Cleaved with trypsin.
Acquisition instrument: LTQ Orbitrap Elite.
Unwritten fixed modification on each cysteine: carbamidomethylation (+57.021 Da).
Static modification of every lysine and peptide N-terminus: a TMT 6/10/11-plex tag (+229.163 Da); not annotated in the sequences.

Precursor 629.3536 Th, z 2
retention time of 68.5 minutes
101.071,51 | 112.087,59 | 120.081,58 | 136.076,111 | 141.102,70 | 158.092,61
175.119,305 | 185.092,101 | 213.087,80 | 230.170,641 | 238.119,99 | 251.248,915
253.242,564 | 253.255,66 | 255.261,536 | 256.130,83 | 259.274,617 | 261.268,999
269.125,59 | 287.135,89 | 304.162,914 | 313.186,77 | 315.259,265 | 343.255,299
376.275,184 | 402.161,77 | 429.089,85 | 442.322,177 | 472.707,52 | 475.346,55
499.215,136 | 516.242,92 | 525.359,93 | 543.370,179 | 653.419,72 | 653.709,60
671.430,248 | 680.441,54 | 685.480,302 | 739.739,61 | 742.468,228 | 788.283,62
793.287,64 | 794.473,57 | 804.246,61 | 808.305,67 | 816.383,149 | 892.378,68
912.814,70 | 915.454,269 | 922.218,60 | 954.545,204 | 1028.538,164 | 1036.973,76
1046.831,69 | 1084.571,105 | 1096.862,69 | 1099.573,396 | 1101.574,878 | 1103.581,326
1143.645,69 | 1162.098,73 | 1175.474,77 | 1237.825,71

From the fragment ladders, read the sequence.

Neutral precursor mass: 1256.693 Da, from m/z 629.3536 at charge 2+.

The y ladder begins at 19.018 (water plus a proton) and is read from the C-terminus:
y1 175.119: +156.101 = R
y2 304.162: +129.043 = E
y4 516.242: +212.080 = perhaps D + P (order unknown)
y 816.383: +300.141 = perhaps H + Y, or N + W (order unknown)
y 915.454: +99.071 = V
Subtracting the last y ion from MH+: 342.25 = L/I with the terminal +229.16

Beginning at a proton (1.007), read the b ions from the N-terminus:
b1 343.255: +342.248 = L/I with the terminal +229.16
b2 442.322: +99.067 = V
b3 543.370: +101.048 = T
b4 671.430: +128.060 = Q
b5 742.468: +71.038 = A
b7 954.545: +212.077 = perhaps D + P (order unknown)
Interval from the last b ion to the full peptide (MH+ less H2O): 285.14 = perhaps E + R, or V + W (order unknown)

Result: LVTQA<212.077>ER, incomplete where a mass is shown. L is written for L/I.

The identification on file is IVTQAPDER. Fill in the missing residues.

The gap of 212.077 is PD, calculated 212.080.
The whole peptide comes to 1256.693 Da, against 1256.693 measured.

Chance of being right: 99%
Peak labels: 101.071: Imm-Q | 112.087: Imm-R-NH3 | 158.092: y1-NH3 | 175.119: y1 | 230.170: cleaved tag | 287.135: y2-NH3 | 304.162: y2 | 315.259: a1 | 343.255: b1 | 402.161: y3-NH3 | 442.322: b2 | 499.215: y4-NH3 | 516.242: y4 | 525.359: b3-H2O | 543.370: b3 | 653.419: b4-H2O | 671.430: b4 | 742.468: b5 | 816.383: y7 | 915.454: y8 | 954.545: b7